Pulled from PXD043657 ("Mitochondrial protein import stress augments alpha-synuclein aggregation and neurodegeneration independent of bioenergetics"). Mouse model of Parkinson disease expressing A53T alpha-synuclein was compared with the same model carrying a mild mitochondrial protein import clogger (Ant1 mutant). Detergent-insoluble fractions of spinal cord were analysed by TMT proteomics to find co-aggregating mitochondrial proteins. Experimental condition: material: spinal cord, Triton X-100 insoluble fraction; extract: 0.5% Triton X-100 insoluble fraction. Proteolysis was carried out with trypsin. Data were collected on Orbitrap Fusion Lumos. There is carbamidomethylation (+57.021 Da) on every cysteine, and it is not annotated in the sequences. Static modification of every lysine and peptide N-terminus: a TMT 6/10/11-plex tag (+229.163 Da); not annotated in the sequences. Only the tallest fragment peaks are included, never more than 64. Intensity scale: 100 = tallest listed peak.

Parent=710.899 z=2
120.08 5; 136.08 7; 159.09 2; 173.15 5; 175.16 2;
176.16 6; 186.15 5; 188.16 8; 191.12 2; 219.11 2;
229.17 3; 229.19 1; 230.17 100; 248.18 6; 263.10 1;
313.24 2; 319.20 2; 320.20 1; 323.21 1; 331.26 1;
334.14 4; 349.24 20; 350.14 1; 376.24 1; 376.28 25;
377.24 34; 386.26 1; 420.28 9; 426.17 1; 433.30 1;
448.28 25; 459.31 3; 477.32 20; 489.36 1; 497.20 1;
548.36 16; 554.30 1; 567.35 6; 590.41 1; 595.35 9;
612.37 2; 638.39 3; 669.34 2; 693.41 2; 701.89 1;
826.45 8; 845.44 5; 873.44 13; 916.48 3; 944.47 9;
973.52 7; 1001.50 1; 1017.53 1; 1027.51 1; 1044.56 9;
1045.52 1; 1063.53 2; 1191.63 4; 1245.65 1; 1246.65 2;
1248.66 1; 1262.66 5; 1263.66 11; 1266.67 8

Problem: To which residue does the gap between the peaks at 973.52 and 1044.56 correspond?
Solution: The gap amounts to 71.04; the matching residue is alanine (A) at residue mass 71.04.

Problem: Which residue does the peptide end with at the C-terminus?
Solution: Lysine, written K.

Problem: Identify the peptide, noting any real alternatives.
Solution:
#1 FAFDYATK (confidence 99%)

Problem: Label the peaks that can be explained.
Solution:
376.28 y1 +K
477.32 y2 +T
548.36 y3 +A
826.45 y5 +DY
973.52 y6 +F
1044.56 y7 +A
377.24 b1 +F
448.28 b2 +A
595.35 b3 +F
873.44 b5 +DY
944.47 b6 +A
1045.52 b7 +T
459.31 y2-H2O
693.41 y4-H2O
1027.51 b7-H2O
349.24 a1
420.28 a2
567.35 a3
845.44 a5
916.48 a6
1017.53 a7
701.89 p-H2O++
191.12 int. AF-CO
219.11 int. AF
263.10 int. FD
334.14 int. AFD
350.14 int. DYA
426.17 int. FDY
497.20 int. AFDY
120.08 F immonium
136.08 Y immonium
230.17 cleaved tag

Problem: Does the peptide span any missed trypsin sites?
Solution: None present.

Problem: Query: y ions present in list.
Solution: y1, y2, y3, y5, y6 and y7.

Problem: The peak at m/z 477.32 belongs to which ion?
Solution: Ion: y2. m/z: 477.32. Corresponds to the last 2 residues (TK), charge 1+.